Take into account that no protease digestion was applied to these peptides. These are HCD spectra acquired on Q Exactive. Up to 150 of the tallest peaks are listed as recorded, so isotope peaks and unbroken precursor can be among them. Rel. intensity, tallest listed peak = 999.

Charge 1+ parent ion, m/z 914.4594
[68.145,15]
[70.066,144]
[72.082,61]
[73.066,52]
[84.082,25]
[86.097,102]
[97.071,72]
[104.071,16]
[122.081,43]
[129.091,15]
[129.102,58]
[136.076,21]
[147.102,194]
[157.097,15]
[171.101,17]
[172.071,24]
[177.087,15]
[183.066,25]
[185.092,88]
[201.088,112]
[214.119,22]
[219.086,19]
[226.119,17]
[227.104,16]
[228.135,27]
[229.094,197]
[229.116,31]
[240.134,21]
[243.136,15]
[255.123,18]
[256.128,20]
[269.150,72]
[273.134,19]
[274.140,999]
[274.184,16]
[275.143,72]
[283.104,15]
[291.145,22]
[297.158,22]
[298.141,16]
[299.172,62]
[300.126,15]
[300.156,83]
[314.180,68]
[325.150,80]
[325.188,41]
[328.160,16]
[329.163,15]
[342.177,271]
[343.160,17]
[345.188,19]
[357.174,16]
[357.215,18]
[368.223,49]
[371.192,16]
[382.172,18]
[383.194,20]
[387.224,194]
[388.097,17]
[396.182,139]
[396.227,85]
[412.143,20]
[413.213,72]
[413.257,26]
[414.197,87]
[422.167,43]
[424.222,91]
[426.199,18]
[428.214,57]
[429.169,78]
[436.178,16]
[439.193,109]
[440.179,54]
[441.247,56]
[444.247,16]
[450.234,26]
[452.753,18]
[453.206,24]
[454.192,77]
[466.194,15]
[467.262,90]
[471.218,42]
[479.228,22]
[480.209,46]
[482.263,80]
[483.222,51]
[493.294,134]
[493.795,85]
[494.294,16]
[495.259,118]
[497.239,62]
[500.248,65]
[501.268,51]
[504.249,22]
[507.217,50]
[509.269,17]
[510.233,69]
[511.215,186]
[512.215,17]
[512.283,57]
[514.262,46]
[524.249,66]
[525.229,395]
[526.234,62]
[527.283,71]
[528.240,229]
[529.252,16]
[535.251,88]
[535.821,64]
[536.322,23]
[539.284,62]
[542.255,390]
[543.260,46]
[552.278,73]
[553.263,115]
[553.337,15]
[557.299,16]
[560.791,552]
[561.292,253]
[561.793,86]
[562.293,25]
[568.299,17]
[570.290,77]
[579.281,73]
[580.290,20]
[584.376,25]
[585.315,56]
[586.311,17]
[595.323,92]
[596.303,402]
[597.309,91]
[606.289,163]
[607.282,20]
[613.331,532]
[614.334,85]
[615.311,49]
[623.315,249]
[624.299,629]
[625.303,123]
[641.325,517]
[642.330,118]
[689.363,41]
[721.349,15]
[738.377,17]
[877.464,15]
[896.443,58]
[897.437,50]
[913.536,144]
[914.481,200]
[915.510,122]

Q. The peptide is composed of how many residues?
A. Residues: 10.

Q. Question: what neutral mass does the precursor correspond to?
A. (m/z − 1.00728) × 1 = 913.452 Da.

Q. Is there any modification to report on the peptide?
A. No, nothing to report.

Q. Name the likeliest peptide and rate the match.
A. AEVNGGLPSA
Assignment confidence: confident
Other possibilities: none

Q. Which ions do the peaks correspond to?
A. imm P (70.066), imm V (72.082), imm L/I (86.097), y2 (177.087), b2 (201.088), internal GGL (228.135), internal NGG (229.094), y3-H2O (256.128), y3 (274.140), y3 iso1 (275.143), b3 (300.156), internal EVN-H2O (325.150), internal GGLP (325.188), internal VNGG (328.160), internal NGGL (342.177), internal EVN (343.160), y4 (387.224), b4 (414.197), y5 (444.247), b5-H2O (453.206), b5-NH3 (454.192), b5 (471.218), a6 (500.248), y6 (501.268), b6-H2O (510.233), b6-NH3 (511.215), b6-NH3 iso1 (512.215), b6 (528.240), a7 (613.331), a7 iso1 (614.334), y7 (615.311), b7-H2O (623.315), b7-NH3 (624.299), b7-NH3 iso1 (625.303), b7 (641.325), b7 iso1 (642.330), b8-NH3 (721.349), b8 (738.377), precursor-H2O (896.443)

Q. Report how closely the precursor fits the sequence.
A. Since the calculated m/z is 914.4578, the error works out to +1.8 ppm.

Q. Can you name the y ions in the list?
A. y2, y3, y4, y5, y6 and y7.